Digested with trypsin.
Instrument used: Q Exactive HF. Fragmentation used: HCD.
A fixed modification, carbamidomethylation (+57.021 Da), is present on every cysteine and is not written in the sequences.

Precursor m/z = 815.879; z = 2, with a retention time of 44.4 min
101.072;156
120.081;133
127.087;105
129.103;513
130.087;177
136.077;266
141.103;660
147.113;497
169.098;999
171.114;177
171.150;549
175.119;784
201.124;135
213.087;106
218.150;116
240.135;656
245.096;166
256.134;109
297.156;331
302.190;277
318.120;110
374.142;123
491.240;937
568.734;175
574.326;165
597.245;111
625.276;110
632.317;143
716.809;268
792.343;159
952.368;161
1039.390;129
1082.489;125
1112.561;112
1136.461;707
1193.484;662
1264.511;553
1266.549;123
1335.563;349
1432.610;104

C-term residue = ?
It is arginine (R).

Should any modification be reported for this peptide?
No, there is none to report.

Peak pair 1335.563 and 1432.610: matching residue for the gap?
The peaks are 97.047 apart, matching proline (P) with residue mass 97.053.

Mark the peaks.
141.103 (internal PA-CO) | 169.098 (internal PA) | 171.150 (a2) | 175.119 (y1) | 240.135 (internal PAA) | 297.156 (internal PAAG) | 318.120 (y2-NH3) | 491.240 (y4) | 568.734 (y9 2+) | 597.245 (y10 2+) | 716.809 (y13 2+) | 792.343 (y6) | 952.368 (y7) | 1136.461 (y9) | 1193.484 (y10) | 1264.511 (y11) | 1335.563 (y12) | 1432.610 (y13)

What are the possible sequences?
VVPAAGPSCWDGVCR
Est. probability: 99%